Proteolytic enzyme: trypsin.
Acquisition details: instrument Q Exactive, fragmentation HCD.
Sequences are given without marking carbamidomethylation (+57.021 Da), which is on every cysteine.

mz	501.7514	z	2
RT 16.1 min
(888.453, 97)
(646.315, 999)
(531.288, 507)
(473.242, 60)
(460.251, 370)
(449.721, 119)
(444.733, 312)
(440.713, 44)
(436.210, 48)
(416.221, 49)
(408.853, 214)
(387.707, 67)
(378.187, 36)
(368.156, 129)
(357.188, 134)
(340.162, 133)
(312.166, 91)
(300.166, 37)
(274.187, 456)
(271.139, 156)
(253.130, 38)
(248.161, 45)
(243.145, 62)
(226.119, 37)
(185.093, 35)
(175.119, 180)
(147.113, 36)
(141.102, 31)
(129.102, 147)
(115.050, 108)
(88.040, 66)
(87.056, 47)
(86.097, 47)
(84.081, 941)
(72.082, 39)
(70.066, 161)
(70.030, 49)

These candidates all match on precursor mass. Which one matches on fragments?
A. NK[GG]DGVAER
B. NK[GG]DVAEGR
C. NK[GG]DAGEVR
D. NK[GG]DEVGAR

C (NK[GG]DAGEVR).

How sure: 0.99
Peak labels: 175.119 is y1+, 274.187 is y2+, 460.251 is y4+, 531.288 is y5+, 646.315 is y6+, 888.453 is y7+, 444.733 is y7++, 357.188 is b2+, 340.162 is b2-NH3+, 87.056 is a1+, 72.082 is immonium V, 88.040 is immonium D